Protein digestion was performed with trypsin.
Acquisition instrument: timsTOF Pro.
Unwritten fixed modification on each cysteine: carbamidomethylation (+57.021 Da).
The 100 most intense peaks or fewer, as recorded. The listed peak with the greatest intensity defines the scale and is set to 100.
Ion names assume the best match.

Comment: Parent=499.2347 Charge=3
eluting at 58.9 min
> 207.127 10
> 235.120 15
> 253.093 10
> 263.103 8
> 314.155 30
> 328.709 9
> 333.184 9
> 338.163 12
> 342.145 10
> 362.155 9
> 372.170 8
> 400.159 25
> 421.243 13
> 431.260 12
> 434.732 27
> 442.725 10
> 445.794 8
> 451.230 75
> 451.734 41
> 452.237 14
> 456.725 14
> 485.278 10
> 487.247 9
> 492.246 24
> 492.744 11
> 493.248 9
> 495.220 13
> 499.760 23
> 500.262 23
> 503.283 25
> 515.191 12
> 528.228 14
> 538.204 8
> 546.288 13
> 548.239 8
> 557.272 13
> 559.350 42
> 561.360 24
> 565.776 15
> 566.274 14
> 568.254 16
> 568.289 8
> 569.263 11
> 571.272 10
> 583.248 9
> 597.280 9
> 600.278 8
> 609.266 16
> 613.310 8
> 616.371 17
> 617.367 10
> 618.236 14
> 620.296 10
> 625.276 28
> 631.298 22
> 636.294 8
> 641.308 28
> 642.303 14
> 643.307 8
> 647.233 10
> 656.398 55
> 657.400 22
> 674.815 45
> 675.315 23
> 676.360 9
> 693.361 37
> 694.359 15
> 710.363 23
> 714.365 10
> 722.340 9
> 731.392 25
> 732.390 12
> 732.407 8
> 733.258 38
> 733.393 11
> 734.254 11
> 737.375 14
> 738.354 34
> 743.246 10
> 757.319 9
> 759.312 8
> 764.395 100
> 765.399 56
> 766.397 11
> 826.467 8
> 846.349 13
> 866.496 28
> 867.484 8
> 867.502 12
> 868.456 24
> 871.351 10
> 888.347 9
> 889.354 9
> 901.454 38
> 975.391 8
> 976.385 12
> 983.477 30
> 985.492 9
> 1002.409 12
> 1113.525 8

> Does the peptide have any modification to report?
Yes. To report: deamidation on N5.

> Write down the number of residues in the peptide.
12 residues in total.

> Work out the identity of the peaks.
503.283 [y4] | 616.371 [y5 +I] | 731.392 [y6 +D] | 868.456 [y7 +H] | 434.732 [y7²⁺] | 983.477 [y8 +N(deam)] | 492.246 [y8²⁺] | 565.776 [y9²⁺ +F] | 631.298 [y10²⁺ +M] | 674.815 [y11²⁺ +S] | 485.278 [y4-H2O] | 714.365 [y6-NH3] | 1113.525 [y9-NH3] | 557.272 [y9-NH3²⁺] | 975.391 [b8-H2O] | 976.385 [b8-NH3] | 400.159 [internal FN(deam)H] | 495.220 [internal HDIE] | 515.191 [internal FN(deam)HD] | 492.744 [y8²⁺ 13C] | 493.248 [y8²⁺ 13C2] | 566.274 [y9²⁺ 13C] | 675.315 [y11²⁺ 13C] | 732.390 [y6 13C] | 733.393 [y6 13C2]

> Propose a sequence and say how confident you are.
1. FSMFN(deam)HDIENLK (high, 99%)

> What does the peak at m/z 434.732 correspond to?
What appears at m/z 434.732 is y7²⁺, namely the last 7 residues (HDIENLK), charge 2+.

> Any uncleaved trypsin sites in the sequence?
None present.

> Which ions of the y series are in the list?
y4, y5, y6, y7, y8, y9, y10 and y11.